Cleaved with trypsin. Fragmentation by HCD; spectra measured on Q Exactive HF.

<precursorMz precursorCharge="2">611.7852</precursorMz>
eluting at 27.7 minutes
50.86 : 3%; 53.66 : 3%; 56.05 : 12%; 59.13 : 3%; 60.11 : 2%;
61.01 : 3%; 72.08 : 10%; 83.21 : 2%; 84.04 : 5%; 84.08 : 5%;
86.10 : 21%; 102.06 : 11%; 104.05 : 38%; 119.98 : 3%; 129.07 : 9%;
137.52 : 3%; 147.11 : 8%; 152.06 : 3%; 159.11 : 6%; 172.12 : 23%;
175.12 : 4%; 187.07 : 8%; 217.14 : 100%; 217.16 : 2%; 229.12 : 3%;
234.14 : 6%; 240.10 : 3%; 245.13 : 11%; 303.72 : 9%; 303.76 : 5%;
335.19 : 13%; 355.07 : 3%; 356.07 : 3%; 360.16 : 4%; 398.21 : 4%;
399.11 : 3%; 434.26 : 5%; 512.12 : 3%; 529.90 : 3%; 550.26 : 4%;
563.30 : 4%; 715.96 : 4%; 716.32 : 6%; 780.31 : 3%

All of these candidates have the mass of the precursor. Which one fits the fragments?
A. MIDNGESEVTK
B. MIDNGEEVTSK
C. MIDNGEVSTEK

B fits best. The counts of b and y ions that match are 4 for A, 7 for B and 4 for C.

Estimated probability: 99%
Ion assignments: [(147.11, "y1"), (234.14, "y2"), (335.19, "y3"), (434.26, "y4"), (563.30, "y5"), (245.13, "b2"), (360.16, "b3"), (217.14, "a2"), (187.07, "GE internal"), (229.12, "ID internal"), (72.08, "imm(V)"), (84.04, "imm(E-H2O)"), (84.08, "imm(K-NH3)"), (86.10, "imm(L/I)"), (102.06, "imm(E)"), (104.05, "imm(M)")]